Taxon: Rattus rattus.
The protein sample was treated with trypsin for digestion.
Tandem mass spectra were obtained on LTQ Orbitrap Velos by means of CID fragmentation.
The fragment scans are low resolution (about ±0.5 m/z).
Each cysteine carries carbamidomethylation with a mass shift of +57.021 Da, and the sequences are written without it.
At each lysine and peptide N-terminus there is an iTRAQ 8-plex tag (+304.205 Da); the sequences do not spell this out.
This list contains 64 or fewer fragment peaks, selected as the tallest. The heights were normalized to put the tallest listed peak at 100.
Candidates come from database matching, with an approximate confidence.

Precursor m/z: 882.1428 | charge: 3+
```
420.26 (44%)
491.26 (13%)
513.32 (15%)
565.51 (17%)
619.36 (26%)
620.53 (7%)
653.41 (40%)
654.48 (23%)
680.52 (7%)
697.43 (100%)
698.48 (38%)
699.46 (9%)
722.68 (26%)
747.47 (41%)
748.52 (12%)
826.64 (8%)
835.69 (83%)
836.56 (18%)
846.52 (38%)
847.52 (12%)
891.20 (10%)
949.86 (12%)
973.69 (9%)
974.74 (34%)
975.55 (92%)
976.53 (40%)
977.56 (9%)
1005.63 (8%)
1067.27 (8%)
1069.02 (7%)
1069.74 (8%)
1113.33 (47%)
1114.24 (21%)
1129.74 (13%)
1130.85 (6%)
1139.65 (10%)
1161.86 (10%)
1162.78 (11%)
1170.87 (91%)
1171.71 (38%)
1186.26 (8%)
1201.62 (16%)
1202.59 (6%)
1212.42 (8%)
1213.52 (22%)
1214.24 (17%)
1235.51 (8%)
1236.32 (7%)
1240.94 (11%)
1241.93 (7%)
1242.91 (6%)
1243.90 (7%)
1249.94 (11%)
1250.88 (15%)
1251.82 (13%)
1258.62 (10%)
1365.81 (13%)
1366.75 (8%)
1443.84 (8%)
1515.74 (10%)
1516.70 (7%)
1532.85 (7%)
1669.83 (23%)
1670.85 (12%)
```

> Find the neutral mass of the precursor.
Mass (neutral) 2643.407 Da, computed as (m/z − 1.00728) × 3.

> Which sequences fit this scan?
DAQQVEPEGQEKPSPAAVR
Estimated confidence: 0.99

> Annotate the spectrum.
420.26: b1, 491.26: b2, 513.32: y5, 565.51: y8++, 619.36: b3, 620.53: b3 isotope, 680.52: y7-NH3, 697.43: y7, 698.48: y7 isotope, 722.68: y11++, 747.47: b4, 748.52: b4 isotope, 826.64: y13-H2O++, 835.69: y13++, 846.52: b5, 847.52: b5 isotope, 891.20: y14-H2O++, 949.86: y15++, 974.74: b12++, 975.55: b6, 976.53: b6 isotope, 1113.33: y18++, 1129.74: y8, 1130.85: y8 isotope, 1186.26: b17++, 1201.62: b8, 1202.59: b8 isotope, 1235.51: b18++, 1258.62: b9, 1443.84: y11, 1515.74: b11, 1516.70: b11 isotope, 1669.83: y13, 1670.85: y13 isotope

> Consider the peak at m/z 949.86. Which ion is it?
The ion observed at m/z 949.86 is y15++. It represents the last 15 residues (VEPEGQEKPSPAAVR), charge 2+.

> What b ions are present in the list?
b1, b2, b3, b4, b5, b6, b8, b9, b11, b12, b17 and b18.